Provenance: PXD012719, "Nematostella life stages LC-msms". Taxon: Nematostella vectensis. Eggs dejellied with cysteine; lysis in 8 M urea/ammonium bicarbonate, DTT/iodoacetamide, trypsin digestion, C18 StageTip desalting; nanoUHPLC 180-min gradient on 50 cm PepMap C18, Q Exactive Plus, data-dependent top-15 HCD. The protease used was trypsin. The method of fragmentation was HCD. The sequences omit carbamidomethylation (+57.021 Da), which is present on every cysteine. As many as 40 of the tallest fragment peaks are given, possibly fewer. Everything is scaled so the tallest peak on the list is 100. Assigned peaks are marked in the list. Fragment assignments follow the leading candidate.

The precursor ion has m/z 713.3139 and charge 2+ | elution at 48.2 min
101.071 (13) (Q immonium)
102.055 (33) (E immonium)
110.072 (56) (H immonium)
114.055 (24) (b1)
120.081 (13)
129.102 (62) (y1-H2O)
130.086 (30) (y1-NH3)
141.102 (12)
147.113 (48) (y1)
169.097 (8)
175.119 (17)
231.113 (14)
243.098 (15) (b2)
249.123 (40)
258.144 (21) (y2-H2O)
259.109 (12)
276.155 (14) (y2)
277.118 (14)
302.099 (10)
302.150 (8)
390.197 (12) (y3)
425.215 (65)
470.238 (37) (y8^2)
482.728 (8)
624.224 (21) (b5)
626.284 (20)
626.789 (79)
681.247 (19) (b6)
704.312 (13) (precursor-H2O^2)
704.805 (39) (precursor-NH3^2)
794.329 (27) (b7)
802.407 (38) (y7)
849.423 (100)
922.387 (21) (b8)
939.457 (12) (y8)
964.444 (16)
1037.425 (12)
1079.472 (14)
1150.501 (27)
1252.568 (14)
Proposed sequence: [+42.0106]-AEEDHGLQNNEK - 99%
Monoisotopic mass: 1424.6168 Da
Mass error: -2.5 ppm
Bonds covered: 10 of 11
Protein: ER membrane protein complex subunit 6 (NEMVEDRAFT_v1g239186, A7RLR2)
Residues: 2-13
Species: Nematostella vectensis
Observed mass: 1424.613 Da
Residues the ladder does not order: E3-D4